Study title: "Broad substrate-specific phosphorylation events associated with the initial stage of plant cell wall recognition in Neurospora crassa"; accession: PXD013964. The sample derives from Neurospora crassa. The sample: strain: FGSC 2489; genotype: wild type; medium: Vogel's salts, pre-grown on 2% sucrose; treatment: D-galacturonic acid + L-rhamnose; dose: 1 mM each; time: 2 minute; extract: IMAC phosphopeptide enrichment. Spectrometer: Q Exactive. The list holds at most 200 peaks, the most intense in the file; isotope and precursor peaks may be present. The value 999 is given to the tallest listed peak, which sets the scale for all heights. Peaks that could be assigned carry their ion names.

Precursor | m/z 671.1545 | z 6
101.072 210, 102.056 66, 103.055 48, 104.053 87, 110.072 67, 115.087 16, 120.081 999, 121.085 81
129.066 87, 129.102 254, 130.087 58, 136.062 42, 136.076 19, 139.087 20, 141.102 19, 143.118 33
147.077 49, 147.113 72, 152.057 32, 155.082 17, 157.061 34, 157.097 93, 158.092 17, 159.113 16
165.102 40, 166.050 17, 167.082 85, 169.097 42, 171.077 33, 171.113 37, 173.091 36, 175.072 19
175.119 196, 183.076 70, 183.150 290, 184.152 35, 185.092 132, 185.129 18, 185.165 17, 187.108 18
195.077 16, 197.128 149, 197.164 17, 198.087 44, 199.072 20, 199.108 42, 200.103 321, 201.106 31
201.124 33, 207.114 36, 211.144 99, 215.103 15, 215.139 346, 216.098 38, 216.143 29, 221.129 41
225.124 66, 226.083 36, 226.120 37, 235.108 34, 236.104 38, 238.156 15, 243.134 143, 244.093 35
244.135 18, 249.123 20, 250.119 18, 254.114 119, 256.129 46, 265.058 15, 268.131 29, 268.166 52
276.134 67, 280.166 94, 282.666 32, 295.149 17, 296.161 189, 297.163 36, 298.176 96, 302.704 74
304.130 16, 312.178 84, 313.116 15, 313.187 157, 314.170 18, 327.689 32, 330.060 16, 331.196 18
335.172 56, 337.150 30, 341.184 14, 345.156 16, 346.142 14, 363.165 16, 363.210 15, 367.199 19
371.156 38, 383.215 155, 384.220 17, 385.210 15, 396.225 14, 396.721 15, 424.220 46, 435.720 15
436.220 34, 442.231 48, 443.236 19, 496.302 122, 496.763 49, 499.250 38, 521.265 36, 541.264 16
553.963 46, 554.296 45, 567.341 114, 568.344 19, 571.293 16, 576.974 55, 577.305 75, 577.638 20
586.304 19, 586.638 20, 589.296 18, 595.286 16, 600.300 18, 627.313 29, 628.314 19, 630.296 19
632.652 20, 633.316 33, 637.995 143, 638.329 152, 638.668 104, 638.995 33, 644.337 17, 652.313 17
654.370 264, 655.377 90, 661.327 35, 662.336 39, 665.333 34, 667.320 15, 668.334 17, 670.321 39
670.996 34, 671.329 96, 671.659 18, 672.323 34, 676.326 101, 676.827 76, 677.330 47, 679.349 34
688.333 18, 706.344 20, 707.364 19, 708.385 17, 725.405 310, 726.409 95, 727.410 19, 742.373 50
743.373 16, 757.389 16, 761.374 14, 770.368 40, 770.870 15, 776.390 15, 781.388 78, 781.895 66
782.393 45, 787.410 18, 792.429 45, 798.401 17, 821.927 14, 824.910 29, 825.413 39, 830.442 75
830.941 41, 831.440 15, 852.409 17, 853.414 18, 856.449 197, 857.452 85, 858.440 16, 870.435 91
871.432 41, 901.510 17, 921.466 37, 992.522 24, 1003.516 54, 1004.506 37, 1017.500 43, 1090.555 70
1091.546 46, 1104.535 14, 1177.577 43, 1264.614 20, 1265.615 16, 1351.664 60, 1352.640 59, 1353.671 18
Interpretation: no confident match